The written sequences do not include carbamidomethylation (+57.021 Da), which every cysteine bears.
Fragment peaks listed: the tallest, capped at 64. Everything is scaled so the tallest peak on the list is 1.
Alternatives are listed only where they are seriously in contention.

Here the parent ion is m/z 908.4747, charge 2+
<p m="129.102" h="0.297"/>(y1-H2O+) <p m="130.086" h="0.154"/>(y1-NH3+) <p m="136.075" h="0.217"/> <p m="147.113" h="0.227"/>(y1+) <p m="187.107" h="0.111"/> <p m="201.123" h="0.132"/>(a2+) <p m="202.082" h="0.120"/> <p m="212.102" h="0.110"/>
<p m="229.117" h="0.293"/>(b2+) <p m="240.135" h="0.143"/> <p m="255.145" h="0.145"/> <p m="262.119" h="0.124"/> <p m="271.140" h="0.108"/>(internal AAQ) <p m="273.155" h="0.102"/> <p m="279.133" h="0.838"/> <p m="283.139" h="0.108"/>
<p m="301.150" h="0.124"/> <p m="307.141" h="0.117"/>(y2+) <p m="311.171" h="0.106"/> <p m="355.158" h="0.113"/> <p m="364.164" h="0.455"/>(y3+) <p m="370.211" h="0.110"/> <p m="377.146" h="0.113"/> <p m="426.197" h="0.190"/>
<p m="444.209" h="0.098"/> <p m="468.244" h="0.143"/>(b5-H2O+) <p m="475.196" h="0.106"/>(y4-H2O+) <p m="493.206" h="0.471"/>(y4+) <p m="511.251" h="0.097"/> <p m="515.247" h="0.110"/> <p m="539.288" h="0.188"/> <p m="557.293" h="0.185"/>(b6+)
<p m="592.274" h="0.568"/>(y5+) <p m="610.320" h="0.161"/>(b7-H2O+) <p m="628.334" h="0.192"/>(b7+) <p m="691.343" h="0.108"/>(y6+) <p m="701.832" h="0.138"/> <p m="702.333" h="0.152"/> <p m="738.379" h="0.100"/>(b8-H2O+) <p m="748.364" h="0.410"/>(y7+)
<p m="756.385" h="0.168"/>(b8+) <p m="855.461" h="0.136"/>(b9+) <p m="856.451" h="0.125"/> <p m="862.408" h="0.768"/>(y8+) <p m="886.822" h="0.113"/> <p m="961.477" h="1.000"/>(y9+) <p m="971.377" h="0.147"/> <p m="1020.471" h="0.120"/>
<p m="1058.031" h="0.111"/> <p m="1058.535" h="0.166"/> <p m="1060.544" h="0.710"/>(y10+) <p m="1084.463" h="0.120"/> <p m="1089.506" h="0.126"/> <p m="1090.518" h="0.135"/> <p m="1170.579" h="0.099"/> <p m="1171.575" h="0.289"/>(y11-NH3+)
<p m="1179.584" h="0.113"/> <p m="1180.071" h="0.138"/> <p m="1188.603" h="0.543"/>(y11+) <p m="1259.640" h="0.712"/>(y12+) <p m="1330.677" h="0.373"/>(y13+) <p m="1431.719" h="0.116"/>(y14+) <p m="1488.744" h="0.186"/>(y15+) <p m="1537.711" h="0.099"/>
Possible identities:
#1 LDVGTAAQVVNGVVEGCK (highly likely)
Modified residues: only the fixed ones; Calculated mass: 1814.9196 Da; Precursor error: +8.4 ppm; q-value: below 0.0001
Another precursor seems to contribute: GGSVGDAGGAADRVINQILTEM[Oxidation]DGM[Oxidation]GAK/3 at m/z 908.10, with 202.082 is b3+ | 301.150 is b4+ | 971.377 is y9+ | 1084.463 is y10+

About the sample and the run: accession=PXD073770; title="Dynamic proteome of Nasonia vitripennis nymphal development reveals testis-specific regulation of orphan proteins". This one is from Nasonia vitripennis. Digest: trypsin. Tandem mass spectra were obtained on Q Exactive HF.